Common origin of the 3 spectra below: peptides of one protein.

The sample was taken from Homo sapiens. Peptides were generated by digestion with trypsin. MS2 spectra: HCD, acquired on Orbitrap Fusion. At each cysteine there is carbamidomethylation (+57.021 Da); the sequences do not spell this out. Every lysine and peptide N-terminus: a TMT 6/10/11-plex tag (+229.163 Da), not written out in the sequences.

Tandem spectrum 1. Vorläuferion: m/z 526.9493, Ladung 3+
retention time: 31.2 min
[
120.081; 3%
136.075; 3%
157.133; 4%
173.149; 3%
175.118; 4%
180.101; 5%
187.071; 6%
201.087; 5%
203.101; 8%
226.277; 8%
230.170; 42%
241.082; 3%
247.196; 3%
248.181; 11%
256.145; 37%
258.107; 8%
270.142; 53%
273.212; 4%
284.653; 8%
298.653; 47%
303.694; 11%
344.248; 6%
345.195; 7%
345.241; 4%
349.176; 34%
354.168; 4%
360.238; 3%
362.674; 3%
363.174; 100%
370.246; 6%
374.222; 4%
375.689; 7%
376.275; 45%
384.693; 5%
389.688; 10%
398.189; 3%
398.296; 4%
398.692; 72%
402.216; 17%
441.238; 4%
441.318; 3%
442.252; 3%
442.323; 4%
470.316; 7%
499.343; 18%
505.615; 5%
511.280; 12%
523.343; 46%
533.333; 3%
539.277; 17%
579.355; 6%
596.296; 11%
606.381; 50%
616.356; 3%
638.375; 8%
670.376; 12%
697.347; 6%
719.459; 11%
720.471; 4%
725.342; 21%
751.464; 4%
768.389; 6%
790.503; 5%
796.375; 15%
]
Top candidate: DGHGEAIM(+15.99)FK
Posterior probability: 99%
Could also be: -
Peak annotations: 376.275 = y1, 523.343 = y2, 670.376 = y3, 345.195 = b1, 402.216 = b2, 539.277 = b3, 270.142 = b3²⁺, 596.296 = b4, 298.653 = b4²⁺, 725.342 = b5, 363.174 = b5²⁺, 796.375 = b6, 398.692 = b6²⁺, 606.381 = y3-CH4SO, 719.459 = y4-CH4SO, 790.503 = y5-CH4SO, 354.168 = b5-H2O²⁺, 389.688 = b6-H2O²⁺, 374.222 = a2, 511.280 = a3, 697.347 = a5, 505.615 = parent-CH4SO³⁺, 187.071 = GE internal, 201.087 = EA internal, 258.107 = GEA internal, 120.081 = imm(F), 230.170 = tag ion

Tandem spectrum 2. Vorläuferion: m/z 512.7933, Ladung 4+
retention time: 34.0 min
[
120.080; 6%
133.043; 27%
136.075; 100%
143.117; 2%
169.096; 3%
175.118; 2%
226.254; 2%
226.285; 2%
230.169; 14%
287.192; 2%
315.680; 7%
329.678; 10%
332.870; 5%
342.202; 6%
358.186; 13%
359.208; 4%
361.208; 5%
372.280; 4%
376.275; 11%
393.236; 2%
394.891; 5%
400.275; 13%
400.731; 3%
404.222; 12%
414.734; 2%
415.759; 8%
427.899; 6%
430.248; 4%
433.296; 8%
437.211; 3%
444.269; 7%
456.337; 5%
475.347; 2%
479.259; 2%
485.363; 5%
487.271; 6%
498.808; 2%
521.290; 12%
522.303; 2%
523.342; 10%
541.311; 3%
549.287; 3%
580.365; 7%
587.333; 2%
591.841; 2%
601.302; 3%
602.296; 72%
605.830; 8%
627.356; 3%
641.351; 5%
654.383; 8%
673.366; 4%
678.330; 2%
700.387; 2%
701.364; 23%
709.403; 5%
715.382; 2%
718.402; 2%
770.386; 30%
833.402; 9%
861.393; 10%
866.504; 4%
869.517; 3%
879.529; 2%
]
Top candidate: QKDGHGEAIMFK
Posterior probability: 99%
Could also be: -
Peak annotations: 376.275 = y1, 523.342 = y2, 654.383 = y3, 415.759 = b3²⁺, 444.269 = b4²⁺, 342.202 = b5³⁺, 541.311 = b6²⁺, 361.208 = b6³⁺, 605.830 = b7²⁺, 404.222 = b7³⁺, 641.351 = b8²⁺, 427.899 = b8³⁺, 869.517 = b4-H2O, 120.080 = imm(F), 230.169 = tag ion

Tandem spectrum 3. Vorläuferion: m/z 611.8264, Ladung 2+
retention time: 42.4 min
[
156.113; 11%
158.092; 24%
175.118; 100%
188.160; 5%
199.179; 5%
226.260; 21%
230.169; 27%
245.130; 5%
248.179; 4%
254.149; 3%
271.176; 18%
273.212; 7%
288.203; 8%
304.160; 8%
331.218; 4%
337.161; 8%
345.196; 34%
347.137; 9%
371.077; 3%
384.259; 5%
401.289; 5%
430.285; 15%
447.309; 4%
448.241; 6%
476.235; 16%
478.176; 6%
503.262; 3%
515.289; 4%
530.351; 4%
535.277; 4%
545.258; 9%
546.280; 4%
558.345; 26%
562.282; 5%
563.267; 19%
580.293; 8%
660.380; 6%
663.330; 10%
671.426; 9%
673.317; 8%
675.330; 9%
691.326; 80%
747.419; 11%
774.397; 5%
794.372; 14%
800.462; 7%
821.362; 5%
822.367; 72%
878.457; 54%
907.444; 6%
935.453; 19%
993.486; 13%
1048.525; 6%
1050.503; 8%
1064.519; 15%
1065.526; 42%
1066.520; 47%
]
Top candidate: DMSQMILR
Posterior probability: 99%
Could also be: -
Peak annotations: 175.118 = y1, 288.203 = y2, 401.289 = y3, 660.380 = y5, 747.419 = y6, 878.457 = y7, 345.196 = b1, 476.235 = b2, 563.267 = b3, 691.326 = b4, 822.367 = b5, 935.453 = b6, 1048.525 = b7, 158.092 = y1-NH3, 271.176 = y2-NH3, 384.259 = y3-NH3, 545.258 = b3-H2O, 673.317 = b4-H2O, 448.241 = a2, 535.277 = a3, 663.330 = a4, 794.372 = a5, 245.130 = MI internal, 347.137 = MSQ internal, 478.176 = MSQM internal, 230.169 = tag ion

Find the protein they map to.
Protein-arginine deiminase type-2 (PADI2, Q9Y2J8).

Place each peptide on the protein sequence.
DMSQMILR (180-187), QKDGHGEAIMFK (505-516), DGHGEAIMFK (507-516).

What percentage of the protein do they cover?
Out of 665 residues, 20; that is 3%.